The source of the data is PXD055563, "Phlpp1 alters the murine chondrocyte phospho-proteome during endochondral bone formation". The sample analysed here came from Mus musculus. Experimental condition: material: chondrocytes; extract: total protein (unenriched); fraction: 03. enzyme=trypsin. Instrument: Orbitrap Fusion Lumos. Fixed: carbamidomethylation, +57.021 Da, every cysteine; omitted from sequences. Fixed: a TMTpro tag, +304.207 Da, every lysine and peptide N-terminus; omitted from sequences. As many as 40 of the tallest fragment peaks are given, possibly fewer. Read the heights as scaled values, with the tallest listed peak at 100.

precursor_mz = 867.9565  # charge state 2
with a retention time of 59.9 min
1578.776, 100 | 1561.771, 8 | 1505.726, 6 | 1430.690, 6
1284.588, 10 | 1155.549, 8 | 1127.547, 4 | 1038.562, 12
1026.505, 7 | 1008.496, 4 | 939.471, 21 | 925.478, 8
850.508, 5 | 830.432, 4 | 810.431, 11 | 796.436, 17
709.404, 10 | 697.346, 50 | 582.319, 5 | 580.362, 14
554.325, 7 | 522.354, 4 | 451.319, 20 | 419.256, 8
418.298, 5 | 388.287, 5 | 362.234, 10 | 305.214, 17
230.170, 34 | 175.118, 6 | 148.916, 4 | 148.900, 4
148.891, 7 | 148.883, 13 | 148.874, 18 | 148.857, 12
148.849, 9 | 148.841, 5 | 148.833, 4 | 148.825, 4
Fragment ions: 451.319 = y1, 580.362 = y2, 709.404 = y3, 796.436 = y4, 925.478 = y5, 1038.562 = y6, 362.234 = b1, 419.256 = b2, 582.319 = b3, 697.346 = b4, 810.431 = b5, 939.471 = b6, 1026.505 = b7, 1155.549 = b8, 1284.588 = b9, 1008.496 = b7-H2O, 554.325 = a3, 1127.547 = a8, 305.214 = intact tag
Best hit: GGYDLESEEK, probability 99%
PTMs: only the fixed ones
Share of listed intensity explained: 48%
Cleavages seen: 9 of 9
Taxon: Mus musculus
Order not fixed by the main ion series: none